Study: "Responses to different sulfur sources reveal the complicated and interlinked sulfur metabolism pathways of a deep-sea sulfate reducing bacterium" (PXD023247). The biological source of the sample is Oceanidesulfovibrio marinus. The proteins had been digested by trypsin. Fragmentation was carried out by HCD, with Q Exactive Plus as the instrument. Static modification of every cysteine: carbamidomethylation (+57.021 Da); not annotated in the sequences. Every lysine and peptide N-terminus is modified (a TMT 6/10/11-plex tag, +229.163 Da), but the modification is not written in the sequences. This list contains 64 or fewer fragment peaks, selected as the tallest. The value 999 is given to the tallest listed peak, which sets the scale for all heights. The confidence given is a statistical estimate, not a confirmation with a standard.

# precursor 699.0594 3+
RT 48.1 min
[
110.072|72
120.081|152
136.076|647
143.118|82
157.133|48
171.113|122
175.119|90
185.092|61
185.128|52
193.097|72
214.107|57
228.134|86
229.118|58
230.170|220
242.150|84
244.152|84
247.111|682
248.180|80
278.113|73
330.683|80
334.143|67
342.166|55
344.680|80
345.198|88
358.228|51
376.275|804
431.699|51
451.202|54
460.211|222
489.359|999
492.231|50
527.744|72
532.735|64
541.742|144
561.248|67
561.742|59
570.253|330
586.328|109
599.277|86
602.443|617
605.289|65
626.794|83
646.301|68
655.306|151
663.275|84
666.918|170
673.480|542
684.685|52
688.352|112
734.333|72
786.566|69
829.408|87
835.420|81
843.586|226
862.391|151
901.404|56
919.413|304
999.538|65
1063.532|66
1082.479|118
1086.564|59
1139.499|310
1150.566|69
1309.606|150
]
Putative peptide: QSCEQGYGLGLAIIK
Probability correct: 99%
Next best: none found
Modified residues: only the fixed ones
Precursor mass error: +0.7 ppm
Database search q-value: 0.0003
Order not shown by the fragments: S2-C3
Annotated peaks: y2+ = 489.359, y1+ = 376.275, Y immonium = 136.076, y3+ = 602.443, y4+ = 673.480, b8+ = 1139.499, b6+ = 919.413, y6+ = 843.586, tag ion = 230.170, b5+ = 862.391, b10+ = 1309.606, internal GL = 171.113, b7+ = 1082.479, internal GLG = 228.134, internal GLA = 242.150, internal GL-CO = 143.118, internal GYG = 278.113, b4+ = 734.333, y5+ = 786.566, b3+ = 605.289, b6-H2O+ = 901.404, internal LA = 185.128, b1+ = 358.228, internal LA-CO = 157.133